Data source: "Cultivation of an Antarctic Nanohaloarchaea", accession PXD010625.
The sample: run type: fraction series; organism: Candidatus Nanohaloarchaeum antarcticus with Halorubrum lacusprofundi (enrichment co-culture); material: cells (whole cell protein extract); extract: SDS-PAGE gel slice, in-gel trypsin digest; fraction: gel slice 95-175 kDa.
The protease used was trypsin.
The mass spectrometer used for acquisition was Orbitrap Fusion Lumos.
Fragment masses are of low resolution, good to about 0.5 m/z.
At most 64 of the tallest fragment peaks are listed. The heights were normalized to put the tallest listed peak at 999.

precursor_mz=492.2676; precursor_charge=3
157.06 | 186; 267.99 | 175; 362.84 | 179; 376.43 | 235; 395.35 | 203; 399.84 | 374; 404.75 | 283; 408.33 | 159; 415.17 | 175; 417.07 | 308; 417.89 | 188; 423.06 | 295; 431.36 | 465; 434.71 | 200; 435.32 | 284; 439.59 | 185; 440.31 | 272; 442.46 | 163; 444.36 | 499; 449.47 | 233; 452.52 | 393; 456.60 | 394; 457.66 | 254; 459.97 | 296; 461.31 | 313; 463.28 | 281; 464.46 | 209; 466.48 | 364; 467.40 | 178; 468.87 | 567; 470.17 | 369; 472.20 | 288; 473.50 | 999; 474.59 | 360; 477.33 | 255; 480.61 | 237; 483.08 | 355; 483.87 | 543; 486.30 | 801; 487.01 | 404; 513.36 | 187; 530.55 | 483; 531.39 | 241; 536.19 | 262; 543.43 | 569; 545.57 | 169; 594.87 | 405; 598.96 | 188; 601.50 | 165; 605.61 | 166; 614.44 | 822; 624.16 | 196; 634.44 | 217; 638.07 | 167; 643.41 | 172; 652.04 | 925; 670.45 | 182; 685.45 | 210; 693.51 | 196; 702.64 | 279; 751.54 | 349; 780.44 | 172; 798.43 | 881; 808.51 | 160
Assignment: ATNKDHH(+57.02)AVGVLR
Certainty: tentative
Not ruled out: ATNKDH(+57.02)HAVGVLR (speculative); ATNKD(+57.02)HHAVGVLR (speculative)
Measured neutral mass: 1473.781 Da
Labelled peaks (top candidate):
y4 444.36
y5 543.43
y6 614.44
y7 808.51
y7^2+ 404.75
y8^2+ 473.50
y11^2+ 652.04
y12^2+ 702.64
y12^3+ 468.87
b4 415.17
b7^2+ 431.36
b5-NH3 513.36
precursor-H2O^3+ 486.30